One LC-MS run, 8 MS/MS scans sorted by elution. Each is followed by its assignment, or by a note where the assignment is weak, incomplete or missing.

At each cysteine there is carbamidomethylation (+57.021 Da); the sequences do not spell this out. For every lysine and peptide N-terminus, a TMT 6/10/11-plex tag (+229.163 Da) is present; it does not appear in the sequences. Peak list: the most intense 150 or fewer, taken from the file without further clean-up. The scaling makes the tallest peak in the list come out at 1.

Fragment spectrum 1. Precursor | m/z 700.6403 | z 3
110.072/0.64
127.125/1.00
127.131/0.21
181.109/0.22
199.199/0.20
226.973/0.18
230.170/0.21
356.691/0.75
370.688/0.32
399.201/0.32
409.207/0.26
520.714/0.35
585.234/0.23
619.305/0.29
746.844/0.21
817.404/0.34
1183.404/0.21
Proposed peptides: {"MQNHGY(+79.97)ENPTY(+79.97)K": "99%"}
Peak assignments: reporter ion (127.125), imm. H (110.072), b6++ (520.714), y4 (817.404), b4++ (370.688), b5++ (399.201), y2 (619.305), y4++ (409.207), b7++ (585.234), tag ion (230.170), reporter ion (127.131)

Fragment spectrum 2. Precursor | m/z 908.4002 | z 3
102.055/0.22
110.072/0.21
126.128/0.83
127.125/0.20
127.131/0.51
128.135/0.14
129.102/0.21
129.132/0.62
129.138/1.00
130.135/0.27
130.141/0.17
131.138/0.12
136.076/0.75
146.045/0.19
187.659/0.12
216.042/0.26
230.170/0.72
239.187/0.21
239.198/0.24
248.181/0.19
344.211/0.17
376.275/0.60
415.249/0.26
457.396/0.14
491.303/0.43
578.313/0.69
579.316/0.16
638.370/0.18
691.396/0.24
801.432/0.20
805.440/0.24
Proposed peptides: {"NAYLNNSNY(+79.97)EEGDEYFDK": "60%", "NAYLNNS(+79.97)NYEEGDEYFDK": "35%"}
Too few site-determining ions to place the modification firmly.
Peak assignments for the first candidate: reporter ion (129.138), reporter ion (126.128), imm. Y (136.076), tag ion (230.170), b3 (578.313), reporter ion (129.132), y1 (376.275), reporter ion (127.131), y2 (491.303), reporter ion (130.135), b2 (415.249), imm. Y(ph) (216.042), b4 (691.396), b5 (805.440), imm. E (102.055), y4 (801.432), reporter ion (127.125), y3 (638.370), reporter ion (130.141), b1 (344.211), b3 13C (579.316), reporter ion (128.135), reporter ion (131.138)

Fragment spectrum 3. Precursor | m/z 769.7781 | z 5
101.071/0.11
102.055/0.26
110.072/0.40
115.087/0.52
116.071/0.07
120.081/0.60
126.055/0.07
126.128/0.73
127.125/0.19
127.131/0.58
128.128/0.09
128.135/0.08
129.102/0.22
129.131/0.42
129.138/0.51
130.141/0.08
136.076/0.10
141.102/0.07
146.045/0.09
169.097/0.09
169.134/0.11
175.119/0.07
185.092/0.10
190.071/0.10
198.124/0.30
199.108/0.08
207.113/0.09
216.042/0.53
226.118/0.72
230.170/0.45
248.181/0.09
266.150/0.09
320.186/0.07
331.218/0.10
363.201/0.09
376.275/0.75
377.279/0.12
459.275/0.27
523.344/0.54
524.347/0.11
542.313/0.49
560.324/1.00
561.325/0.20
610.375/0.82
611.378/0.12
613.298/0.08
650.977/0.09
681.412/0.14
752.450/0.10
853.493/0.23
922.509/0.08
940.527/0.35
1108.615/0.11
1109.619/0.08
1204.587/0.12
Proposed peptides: {"TQTPPVSPAPQPTEERLPSS(+79.97)PVY(+79.97)EDAASFK": "55%", "TQTPPVSPAPQPTEERLPS(+79.97)SPVY(+79.97)EDAASFK": "15%", "TQTPPVSPAPQPT(+79.97)EERLPSSPVY(+79.97)EDAASFK": "10%"}
Too few site-determining ions to place the modification firmly.
Peak assignments for the first candidate: b3 (560.324), y3 (610.375), y1 (376.275), reporter ion (126.128), int. PQ (226.118), imm. F (120.081), reporter ion (127.131), y2 (523.344), imm. Y(ph) (216.042), reporter ion (129.138), b3-H2O (542.313), tag ion (230.170), reporter ion (129.131), b7 (940.527), int. PQ-CO (198.124), b2 (459.275), imm. E (102.055), b6 (853.493), b3 13C (561.325), reporter ion (127.125), y4 (681.412), y3 13C (611.378), y1 13C (377.279), imm. Q (101.071), y2 13C (524.347), b9 (1108.615), y5 (752.450), imm. Y (136.076), int. SP (185.092), b1 (331.218), reporter ion (128.128), int. PAP (266.150), int. PA (169.097), reporter ion (130.141), b9 13C (1109.619), b7-H2O (922.509), reporter ion (128.135), int. TP (199.108), int. PA-CO (141.102)

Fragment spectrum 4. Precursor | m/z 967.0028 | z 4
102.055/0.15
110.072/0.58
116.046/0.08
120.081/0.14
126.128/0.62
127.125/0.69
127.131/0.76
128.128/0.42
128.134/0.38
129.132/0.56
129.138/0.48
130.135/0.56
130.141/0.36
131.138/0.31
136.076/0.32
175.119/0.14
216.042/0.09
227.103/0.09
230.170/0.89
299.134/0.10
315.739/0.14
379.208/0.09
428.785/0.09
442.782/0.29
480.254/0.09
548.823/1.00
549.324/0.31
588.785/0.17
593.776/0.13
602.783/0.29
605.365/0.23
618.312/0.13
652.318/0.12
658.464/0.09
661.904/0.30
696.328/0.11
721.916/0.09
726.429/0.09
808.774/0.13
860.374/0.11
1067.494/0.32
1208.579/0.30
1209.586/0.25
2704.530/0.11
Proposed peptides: {"AKPEPDILEEEKIYAY(+79.97)PSNITSETGFR": "50%", "AKPEPDILEEEKIY(+79.97)AYPSNITSETGFR": "40%"}
Too few site-determining ions to place the modification firmly.
Peak assignments for the first candidate: b6++ (548.823), tag ion (230.170), reporter ion (127.131), reporter ion (127.125), reporter ion (126.128), reporter ion (130.135), reporter ion (129.132), reporter ion (129.138), reporter ion (128.128), reporter ion (128.134), reporter ion (130.141), imm. Y (136.076), b6++ 13C (549.324), reporter ion (131.138), y11 (1208.579), b8++ (661.904), b4++ (442.782), y11 13C (1209.586), b7++ (605.365), imm. E (102.055), imm. F (120.081), y1 (175.119), y6 (696.328), int. PSN (299.134), b2 (658.464), y4 (480.254), int. PE (227.103), b9++ (726.429), imm. Y(ph) (216.042), y3 (379.208)

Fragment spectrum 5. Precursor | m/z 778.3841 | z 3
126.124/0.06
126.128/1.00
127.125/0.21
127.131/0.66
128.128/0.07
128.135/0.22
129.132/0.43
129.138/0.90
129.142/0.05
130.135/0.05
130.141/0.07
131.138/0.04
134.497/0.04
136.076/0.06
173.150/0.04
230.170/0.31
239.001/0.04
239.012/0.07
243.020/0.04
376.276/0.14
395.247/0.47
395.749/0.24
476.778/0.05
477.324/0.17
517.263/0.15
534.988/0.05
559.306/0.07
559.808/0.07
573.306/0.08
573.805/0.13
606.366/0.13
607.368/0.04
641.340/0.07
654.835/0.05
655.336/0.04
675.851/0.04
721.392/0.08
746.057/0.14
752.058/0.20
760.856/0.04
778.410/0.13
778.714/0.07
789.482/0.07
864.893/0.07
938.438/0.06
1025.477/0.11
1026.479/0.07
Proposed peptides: {"KSDYLY(+79.97)SCGDETK": "55%", "KSDY(+79.97)LYSCGDETK": "45%"}
Too few site-determining ions to place the modification firmly.
Peak assignments for the first candidate: reporter ion (126.128), reporter ion (129.138), reporter ion (127.131), b3++ (395.247), reporter ion (129.132), tag ion (230.170), b3++ 13C (395.749), reporter ion (128.135), reporter ion (127.125), y2 (477.324), y1 (376.276), y3 (606.366), y7 (1025.477), y4 (721.392), reporter ion (130.141), y7 13C (1026.479), b3 (789.482), reporter ion (128.128), imm. Y (136.076), reporter ion (126.124), y6 (938.438), reporter ion (130.135), b6++ (654.835), reporter ion (129.142), b4++ (476.778), reporter ion (131.138), y3 13C (607.368), b6++ 13C (655.336)

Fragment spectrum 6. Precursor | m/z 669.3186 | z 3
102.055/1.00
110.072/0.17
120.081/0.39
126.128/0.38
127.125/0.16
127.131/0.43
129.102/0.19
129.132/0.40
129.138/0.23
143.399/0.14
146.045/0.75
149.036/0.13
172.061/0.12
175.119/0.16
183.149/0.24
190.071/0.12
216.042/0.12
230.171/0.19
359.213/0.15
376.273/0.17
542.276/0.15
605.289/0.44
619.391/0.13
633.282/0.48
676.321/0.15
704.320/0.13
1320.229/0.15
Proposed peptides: {"ENCAPLY(+79.97)DDALFLR": "90%"}
Peak assignments: imm. E (102.055), b3 (633.282), a3 (605.289), reporter ion (127.131), reporter ion (129.132), imm. F (120.081), reporter ion (126.128), reporter ion (129.138), tag ion (230.171), reporter ion (127.125), y1 (175.119), b1 (359.213), y5 (619.391), b4 (704.320), imm. Y(ph) (216.042)

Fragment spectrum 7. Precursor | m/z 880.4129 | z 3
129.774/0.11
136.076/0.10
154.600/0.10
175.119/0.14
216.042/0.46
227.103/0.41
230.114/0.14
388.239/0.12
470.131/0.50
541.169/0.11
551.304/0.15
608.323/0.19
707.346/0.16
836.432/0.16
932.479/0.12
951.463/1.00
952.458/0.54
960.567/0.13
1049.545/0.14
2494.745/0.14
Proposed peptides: {"ASYGVEDPEY(+79.97)AVTQLAQTTMR": "90%"}
Peak assignments: b7 (951.463), b7 13C (952.458), int. PEY(+79.97) (470.131), imm. Y(ph) (216.042), int. PE (227.103), b4 (608.323), y6 (707.346), b6 (836.432), b3 (551.304), int. TQ (230.114), y9 (1049.545), y1 (175.119), b2 (388.239), int. PEY(+79.97)A (541.169), imm. Y (136.076)

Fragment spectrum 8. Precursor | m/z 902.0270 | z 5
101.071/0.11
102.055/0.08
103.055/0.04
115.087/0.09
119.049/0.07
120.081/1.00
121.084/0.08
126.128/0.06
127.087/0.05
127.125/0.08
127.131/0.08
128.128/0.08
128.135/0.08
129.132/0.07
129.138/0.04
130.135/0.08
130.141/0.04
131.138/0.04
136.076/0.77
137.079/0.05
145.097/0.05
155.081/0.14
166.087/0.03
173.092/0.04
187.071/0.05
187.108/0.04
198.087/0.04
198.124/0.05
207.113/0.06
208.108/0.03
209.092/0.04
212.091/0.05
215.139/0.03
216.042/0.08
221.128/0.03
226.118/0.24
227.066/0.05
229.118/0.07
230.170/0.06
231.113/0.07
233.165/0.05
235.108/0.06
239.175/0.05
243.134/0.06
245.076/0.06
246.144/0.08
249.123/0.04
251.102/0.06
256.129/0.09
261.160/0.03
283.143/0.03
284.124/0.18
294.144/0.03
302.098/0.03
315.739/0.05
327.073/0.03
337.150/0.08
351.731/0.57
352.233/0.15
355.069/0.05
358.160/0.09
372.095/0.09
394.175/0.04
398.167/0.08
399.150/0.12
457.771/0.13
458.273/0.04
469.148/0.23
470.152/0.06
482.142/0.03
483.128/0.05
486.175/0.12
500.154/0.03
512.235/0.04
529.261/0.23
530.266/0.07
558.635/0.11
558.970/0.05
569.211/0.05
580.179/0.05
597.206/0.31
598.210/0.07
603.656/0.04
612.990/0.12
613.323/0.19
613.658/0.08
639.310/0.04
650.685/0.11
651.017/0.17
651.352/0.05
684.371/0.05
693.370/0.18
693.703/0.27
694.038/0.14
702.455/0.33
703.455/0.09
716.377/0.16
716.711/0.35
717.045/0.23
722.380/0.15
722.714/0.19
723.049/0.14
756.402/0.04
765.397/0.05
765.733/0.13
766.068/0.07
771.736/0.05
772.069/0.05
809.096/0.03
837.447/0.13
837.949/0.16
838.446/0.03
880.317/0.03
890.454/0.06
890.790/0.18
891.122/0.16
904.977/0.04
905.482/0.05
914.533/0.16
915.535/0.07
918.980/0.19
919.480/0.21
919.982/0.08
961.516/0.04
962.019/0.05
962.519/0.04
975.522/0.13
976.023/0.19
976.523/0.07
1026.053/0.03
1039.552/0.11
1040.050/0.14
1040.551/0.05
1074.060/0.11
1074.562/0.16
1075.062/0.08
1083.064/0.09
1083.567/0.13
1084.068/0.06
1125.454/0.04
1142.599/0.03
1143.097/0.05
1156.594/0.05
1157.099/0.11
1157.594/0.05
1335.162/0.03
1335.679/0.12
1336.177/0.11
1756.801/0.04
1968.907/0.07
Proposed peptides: {"KDPDERPTFEYIQSFLEDYFTATEPQY(+79.97)QPGENL": "85%", "KDPDERPTFEYIQSFLEDY(+79.97)FTATEPQYQPGENL": "5%"}
Too few site-determining ions to place the modification firmly.
Peak assignments for the first candidate: imm. F (120.081), imm. Y (136.076), b2++ (351.731), b2 (702.455), int. PQY(+79.97)Q (597.206), b13+++ 13C (693.703), int. PQ (226.118), int. PQY(+79.97) (469.148), y5 (529.261), b11++ 13C (919.480), b12++ 13C (976.023), b14+++ 13C (722.714), b11++ (918.980), b11+++ 13C (613.323), b18+++ 13C (890.790), int. PGE (284.124), b13+++ (693.370), b12+++ 13C (651.017), b4 (914.533), b10++ 13C (837.949), b18+++ 13C2 (891.122), b14-H2O++ 13C (1074.562), b2++ 13C (352.233), b14+++ (722.380), b14+++ 13C2 (723.049), b13+++ 13C2 (694.038), b13++ 13C (1040.050), int. PG (155.081), b12++ (975.522), b4++ (457.771), b14++ 13C (1083.567), b10++ (837.447), b11+++ (612.990), b14-H2O++ (1074.060), b15++ 13C (1157.099), imm. Q (101.071), b10+++ (558.635), b12+++ (650.685), b13++ (1039.552), int. QY(+79.97) (372.095), b14++ (1083.064), b2 13C (703.455), y3-NH3 (358.160), imm. F 13C (121.084), reporter ion (127.131), reporter ion (128.128), y2 (246.144), b14-H2O++ 13C2 (1075.062), imm. Y(ph) (216.042), reporter ion (130.135), imm. E (102.055), reporter ion (128.135), b11+++ 13C2 (613.658), int. PGEN (398.167), reporter ion (127.125), b11++ 13C2 (919.982), b4 13C (915.535), int. PQY(+79.97)Q 13C (598.210), reporter ion (129.132), b12++ 13C2 (976.523), int. TF-H2O (231.113), y2-NH3 (229.118), y5 13C (530.266), int. SF (235.108), int. LE (243.134), b18+++ (890.454), b14++ 13C2 (1084.068), reporter ion (126.128), int. PQY(+79.97) 13C (470.152), tag ion (230.170), int. SF-CO (207.113), int. DE (245.076), b10+++ 13C (558.970), int. FL-CO (233.165), int. GE (187.071), b15++ (1156.594), b15++ 13C2 (1157.594), b13++ 13C2 (1040.551), int. TA-CO (145.097), int. DE-H2O (227.066), b12+++ 13C2 (651.352), imm. Y 13C (137.079), int. PQ-CO (198.124), int. PG-CO (127.087), y9 (1125.454), reporter ion (131.138), reporter ion (129.138), y5-NH3 (512.235), reporter ion (130.141), b4++ 13C (458.273), int. TA (173.092), int. TF (249.123), y6-H2O (639.310), b10++ 13C2 (838.446), int. FL (261.160), int. QY(+79.97)Q (500.154), int. LE-CO (215.139), b16+++ (809.096), int. TF-CO (221.128)

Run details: Species of origin: Homo sapiens. Enzyme: trypsin. The peptide ions were fragmented by HCD; the mass spectrometer was Q Exactive.